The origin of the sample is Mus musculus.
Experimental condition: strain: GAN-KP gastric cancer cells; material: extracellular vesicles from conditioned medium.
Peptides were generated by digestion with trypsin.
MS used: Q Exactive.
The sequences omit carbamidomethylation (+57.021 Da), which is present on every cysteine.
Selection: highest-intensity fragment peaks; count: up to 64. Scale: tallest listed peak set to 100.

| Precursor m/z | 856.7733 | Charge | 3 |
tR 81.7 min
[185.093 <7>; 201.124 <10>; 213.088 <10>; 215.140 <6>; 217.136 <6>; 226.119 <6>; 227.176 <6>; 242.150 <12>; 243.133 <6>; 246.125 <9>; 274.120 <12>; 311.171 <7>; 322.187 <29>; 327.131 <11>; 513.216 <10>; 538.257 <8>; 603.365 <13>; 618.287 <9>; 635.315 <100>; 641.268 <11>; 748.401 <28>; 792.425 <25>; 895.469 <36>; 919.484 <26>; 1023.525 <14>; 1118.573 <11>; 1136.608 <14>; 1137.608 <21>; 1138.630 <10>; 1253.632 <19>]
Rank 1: FPSSFLLPDNWQLQFIPSEFR (confidence 0.99)
Modified residues: none
Molecular formula: C124H174N28O32
Calculated monoisotopic mass: 2567.2849 Da
Matched intensity: 68%
Backbone bonds with an ion: 9 of 20
Protein match: Alpha-1,2-mannosyltransferase ALG9 (Alg9, Q8VDI9)
Protein positions: 475-495
Stretches of unproven order: F1-L7, P8-Q12, F20-R21
Annotation: [(185.09, "int(PS)"), (213.09, "int(PD)"), (217.14, "a(2)"), (226.12, "y(3)^2"), (227.18, "int(LL)"), (242.15, "int(QL)"), (322.19, "y(2)"), (327.13, "int(PDN)"), (538.26, "y(4)"), (618.29, "y(5)-17"), (635.32, "y(5)"), (641.27, "int(PDNWQ)"), (748.40, "y(6)"), (792.43, "b(7)"), (895.47, "y(7)"), (1023.53, "y(8)"), (1136.61, "y(9)")]